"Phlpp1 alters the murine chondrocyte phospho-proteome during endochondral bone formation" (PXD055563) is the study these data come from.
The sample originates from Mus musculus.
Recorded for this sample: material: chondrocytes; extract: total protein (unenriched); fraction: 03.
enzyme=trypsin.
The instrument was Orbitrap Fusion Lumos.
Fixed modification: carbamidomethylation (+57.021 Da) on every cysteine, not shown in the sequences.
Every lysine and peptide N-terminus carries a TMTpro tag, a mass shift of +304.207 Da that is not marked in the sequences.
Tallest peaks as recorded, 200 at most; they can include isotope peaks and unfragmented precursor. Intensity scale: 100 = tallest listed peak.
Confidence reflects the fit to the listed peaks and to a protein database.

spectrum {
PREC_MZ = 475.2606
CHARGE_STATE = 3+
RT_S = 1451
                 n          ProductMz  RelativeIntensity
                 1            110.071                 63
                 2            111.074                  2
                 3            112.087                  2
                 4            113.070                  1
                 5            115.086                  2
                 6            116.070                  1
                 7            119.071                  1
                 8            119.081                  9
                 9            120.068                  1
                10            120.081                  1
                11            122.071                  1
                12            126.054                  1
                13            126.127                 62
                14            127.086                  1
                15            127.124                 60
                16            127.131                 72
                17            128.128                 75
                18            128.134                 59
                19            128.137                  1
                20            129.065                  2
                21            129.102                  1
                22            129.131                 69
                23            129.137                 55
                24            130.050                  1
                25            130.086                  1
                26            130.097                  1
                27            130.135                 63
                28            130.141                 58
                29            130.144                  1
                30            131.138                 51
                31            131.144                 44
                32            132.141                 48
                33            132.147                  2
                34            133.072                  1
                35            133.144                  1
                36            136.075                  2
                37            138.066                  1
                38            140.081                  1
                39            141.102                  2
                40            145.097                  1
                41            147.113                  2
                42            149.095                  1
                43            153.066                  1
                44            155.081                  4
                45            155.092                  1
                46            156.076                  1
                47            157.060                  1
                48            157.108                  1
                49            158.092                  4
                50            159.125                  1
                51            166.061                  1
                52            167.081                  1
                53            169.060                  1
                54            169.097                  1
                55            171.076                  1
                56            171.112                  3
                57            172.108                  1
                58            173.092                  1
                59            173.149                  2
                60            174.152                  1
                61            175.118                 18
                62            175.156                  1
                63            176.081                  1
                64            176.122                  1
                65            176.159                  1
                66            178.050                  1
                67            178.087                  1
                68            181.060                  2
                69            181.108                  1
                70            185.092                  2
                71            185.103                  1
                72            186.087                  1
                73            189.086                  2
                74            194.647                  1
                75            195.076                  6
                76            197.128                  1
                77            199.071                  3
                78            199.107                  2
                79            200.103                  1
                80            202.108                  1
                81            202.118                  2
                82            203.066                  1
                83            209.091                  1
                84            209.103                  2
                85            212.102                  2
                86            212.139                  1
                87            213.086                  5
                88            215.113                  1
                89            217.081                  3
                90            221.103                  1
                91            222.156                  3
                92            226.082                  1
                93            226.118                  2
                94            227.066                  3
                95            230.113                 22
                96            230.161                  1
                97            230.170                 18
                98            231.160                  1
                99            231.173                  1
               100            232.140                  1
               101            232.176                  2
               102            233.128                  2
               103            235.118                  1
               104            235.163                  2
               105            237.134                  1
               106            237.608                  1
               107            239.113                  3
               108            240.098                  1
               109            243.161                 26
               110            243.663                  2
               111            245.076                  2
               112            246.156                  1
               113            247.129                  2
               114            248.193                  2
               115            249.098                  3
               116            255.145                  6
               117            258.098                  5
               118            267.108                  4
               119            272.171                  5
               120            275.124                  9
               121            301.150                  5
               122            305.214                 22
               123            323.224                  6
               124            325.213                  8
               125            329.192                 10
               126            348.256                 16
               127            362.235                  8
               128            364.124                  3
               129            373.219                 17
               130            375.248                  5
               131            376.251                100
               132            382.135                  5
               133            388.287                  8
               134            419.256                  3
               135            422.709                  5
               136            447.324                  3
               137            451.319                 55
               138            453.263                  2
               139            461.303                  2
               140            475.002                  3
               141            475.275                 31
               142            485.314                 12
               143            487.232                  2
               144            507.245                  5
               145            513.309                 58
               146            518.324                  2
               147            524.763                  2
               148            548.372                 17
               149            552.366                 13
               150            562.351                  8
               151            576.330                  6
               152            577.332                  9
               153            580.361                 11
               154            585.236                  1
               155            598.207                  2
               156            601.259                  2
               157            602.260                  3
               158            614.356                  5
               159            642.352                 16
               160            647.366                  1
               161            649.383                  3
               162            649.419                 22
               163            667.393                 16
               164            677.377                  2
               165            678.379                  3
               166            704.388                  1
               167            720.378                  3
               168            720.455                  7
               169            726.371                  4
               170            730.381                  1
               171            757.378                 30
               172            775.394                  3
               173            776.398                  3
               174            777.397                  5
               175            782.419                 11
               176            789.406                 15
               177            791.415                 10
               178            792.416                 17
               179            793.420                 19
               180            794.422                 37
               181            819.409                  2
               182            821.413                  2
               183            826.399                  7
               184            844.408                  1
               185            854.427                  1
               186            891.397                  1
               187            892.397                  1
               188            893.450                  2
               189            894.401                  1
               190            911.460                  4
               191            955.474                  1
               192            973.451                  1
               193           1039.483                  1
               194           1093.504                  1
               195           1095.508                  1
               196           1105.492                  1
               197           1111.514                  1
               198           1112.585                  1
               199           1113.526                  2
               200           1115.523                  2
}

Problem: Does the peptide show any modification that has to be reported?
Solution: No modification to report.

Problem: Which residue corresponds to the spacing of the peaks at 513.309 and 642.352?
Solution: Observed difference: 129.043. Matching residue: glutamate (E). Residue mass: 129.043.

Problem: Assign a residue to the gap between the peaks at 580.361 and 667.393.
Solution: Peak-to-peak difference 87.032; matches serine (S), residue mass 87.032.

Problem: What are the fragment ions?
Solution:
110.07 → H immonium
111.07 → H immonium iso1
126.13 → reporter
127.12 → reporter
127.13 → reporter
128.13 → reporter
128.13 → reporter
128.14 → reporter
129.13 → reporter
129.14 → reporter
130.14 → reporter
130.14 → reporter
130.14 → reporter
131.14 → reporter
131.14 → reporter
132.14 → reporter
132.15 → reporter
133.14 → reporter
189.09 → internal SE-CO
199.07 → internal SE-H2O
203.07 → internal DS
217.08 → internal SE
227.07 → internal ED-H2O
239.11 → internal HE-CO
245.08 → internal ED
249.10 → internal HE-H2O
267.11 → internal HE
305.21 → cleaved tag
348.26 → a1
364.12 → internal HED-H2O
376.25 → b1
382.14 → internal HED
422.71 → b5^2
451.32 → y1
485.31 → a2
487.23 → b6^2
513.31 → b2
524.76 → y6^2
562.35 → y2-H2O
580.36 → y2
614.36 → a3
642.35 → b3
649.38 → y3-H2O
667.39 → y3
757.38 → b4
782.42 → y4
826.40 → b5-H2O
844.41 → b5
893.45 → y5-H2O
911.46 → y5
973.45 → b6

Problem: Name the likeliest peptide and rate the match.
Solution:
1) AHEDSEK 99%

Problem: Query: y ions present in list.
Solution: y1, y2, y3, y4, y5 and y6.